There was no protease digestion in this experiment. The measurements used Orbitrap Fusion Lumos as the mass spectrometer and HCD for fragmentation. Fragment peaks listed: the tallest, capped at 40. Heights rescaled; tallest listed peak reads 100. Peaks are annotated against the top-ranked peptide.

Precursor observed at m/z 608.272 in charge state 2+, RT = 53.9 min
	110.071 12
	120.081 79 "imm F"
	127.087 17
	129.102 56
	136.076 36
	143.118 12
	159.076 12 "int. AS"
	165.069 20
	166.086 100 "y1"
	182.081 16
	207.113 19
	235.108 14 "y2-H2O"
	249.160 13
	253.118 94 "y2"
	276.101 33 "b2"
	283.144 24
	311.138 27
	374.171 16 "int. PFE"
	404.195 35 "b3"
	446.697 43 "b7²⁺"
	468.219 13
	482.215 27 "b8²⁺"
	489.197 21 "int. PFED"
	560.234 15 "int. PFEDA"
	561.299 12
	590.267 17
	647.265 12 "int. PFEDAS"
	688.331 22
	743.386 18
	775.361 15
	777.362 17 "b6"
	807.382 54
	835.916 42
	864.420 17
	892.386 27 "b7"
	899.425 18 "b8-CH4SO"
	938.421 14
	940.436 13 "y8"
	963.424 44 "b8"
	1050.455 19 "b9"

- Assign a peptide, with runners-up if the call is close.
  {"M[Oxidation]QKPFEDASF": 0.99}

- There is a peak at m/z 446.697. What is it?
  You are looking at b7²⁺ at m/z 446.697, which corresponds to the first 7 residues (MQKPFED), charge 2+.

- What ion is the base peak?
  m/z 166.086 is y1: the last residue (F), charge 1+.